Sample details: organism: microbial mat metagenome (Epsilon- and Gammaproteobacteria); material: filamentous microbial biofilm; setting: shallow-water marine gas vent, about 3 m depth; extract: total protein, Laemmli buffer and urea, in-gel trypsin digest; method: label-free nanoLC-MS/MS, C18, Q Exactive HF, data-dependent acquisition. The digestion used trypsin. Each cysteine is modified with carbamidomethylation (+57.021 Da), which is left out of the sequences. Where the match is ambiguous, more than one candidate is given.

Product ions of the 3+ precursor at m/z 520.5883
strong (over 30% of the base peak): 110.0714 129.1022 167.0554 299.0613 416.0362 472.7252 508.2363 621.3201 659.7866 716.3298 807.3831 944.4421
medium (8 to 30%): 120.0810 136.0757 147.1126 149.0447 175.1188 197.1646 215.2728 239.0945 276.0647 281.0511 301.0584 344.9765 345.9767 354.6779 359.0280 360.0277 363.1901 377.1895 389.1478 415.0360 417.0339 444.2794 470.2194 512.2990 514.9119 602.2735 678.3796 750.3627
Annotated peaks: none made
Proposed sequence: none found
Observed mass: 1558.743 Da